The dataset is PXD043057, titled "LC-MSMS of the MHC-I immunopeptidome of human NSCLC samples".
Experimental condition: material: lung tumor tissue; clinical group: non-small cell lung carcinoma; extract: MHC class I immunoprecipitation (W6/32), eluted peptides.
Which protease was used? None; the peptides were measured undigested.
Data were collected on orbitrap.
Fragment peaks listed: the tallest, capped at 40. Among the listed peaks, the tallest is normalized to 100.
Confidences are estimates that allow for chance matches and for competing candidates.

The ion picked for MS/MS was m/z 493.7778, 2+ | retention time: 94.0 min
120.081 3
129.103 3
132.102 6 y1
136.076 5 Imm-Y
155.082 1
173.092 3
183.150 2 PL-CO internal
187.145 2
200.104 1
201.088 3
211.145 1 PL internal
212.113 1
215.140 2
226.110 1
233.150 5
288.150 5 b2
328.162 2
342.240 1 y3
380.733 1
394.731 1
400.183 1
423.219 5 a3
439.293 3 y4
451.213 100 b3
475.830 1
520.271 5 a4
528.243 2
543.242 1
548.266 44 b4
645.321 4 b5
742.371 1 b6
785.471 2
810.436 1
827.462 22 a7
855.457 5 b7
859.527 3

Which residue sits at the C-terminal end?
Residue: leucine or isoleucine (L/I).

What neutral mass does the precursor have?
985.541 Da, where the mass equals 2 times (m/z − 1.00728).

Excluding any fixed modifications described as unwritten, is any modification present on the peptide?
No modifications to list.

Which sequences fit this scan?
RMYPPPLI
Posterior probability: 99%
Not ruled out: none in contention

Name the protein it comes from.
WW domain binding protein VOPP1 (VOPP1, Q96AW1), residues 84 to 91.

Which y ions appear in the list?
y1, y3 and y4.

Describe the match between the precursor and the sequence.
Calculation gives m/z 493.7782, hence an error of -0.9 ppm.

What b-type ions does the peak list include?
b2, b3, b4, b5, b6 and b7.